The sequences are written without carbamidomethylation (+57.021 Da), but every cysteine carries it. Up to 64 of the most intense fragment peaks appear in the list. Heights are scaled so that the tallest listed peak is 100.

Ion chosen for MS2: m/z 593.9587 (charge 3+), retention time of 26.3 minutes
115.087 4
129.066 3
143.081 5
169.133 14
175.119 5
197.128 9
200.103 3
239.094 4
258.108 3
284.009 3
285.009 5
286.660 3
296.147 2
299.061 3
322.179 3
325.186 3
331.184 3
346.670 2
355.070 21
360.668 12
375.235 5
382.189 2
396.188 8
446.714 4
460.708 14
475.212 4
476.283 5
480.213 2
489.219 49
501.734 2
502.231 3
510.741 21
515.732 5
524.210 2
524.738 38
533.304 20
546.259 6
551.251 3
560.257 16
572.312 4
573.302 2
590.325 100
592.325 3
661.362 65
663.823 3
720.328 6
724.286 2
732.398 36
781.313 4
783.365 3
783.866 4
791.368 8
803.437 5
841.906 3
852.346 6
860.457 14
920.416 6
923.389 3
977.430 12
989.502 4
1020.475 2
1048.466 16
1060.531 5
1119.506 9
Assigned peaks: 175.119 [y1 +R] | 375.235 [y3 +SI] | 476.283 [y4 +T] | 533.304 [y5 +G] | 590.325 [y6 +G] | 661.362 [y7 +A] | 331.184 [y7^2] | 732.398 [y8 +A] | 803.437 [y9 +A] | 860.457 [y10 +G] | 989.502 [y11 +E] | 1060.531 [y12 +A] | 663.823 [y14^2 +HE] | 841.906 [y17^2 +VQE] | 197.128 [b2 +PV] | 325.186 [b3 +Q] | 296.147 [b5^2 +EH] | 720.328 [b6 +E] | 360.668 [b6^2] | 791.368 [b7 +A] | 396.188 [b7^2] | 920.416 [b8 +E] | 460.708 [b8^2] | 977.430 [b9 +G] | 489.219 [b9^2] | 1048.466 [b10 +A] | 524.738 [b10^2] | 1119.506 [b11 +A] | 560.257 [b11^2] | 572.312 [y6-18] | 573.302 [y6-17] | 286.660 [y6-18^2] | 322.179 [y7-18^2] | 783.365 [y16-18^2] | 783.866 [y16-17^2] | 480.213 [b9-18^2] | 515.732 [b10-18^2] | 551.251 [b11-18^2] | 169.133 [a2] | 1020.475 [a10] | 115.087 [int. AA-28] | 129.066 [int. GA] | 143.081 [int. AA] | 200.103 [int. GAA] | 258.108 [int. QE] | 524.210 [int. QEHE]
Best hit: PVQEHEAEGAAAGGTSIR
Reliability: near certain
Modifications: none | Monoisotopic mass: 1778.8547 Da | Intensity explained: 85% | Bonds covered: 16 of 17 | Organism: Homo sapiens | Stretches of unproven order: S16-I17

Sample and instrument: Source species: Homo sapiens. How were the ions fragmented? By HCD.